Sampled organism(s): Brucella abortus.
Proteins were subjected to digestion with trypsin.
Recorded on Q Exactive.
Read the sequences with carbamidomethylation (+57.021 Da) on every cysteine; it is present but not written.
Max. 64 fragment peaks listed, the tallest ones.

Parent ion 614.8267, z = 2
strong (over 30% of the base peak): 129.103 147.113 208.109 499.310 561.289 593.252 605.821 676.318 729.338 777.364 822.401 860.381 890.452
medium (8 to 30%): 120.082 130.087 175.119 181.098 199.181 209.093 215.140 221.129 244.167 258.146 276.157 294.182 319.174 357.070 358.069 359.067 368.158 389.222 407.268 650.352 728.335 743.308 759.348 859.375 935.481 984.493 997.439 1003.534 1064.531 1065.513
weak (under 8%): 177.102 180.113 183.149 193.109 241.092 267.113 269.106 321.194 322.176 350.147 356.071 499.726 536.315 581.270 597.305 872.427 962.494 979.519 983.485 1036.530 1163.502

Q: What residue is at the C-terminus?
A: Lysine, symbol K.

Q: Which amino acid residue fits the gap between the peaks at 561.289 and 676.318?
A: With a residue mass of 115.027, asparagine (N) with deamidation matches the gap of 115.029.

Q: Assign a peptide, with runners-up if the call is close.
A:
#1 QPILTN(+0.98)GDLEK, 0.99

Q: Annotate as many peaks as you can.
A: y1-H2O = 129.103; y1-NH3 = 130.087; y1 = 147.113; b2-H2O = 208.109; b2-NH3 = 209.093; internal LT = 215.140; y2-H2O = 258.146; y2 = 276.157; b3-H2O = 321.194; b3-NH3 = 322.176; b5-NH3 = 536.315; y5 = 561.289; prec-H2O^2 = 605.821; b6-H2O = 650.352; y6 = 676.318; y7-H2O = 759.348; y7 = 777.364; b8-H2O = 822.401; y8 = 890.452; b9-H2O = 935.481; y9 = 1003.534; b10-H2O = 1064.531; b10-NH3 = 1065.513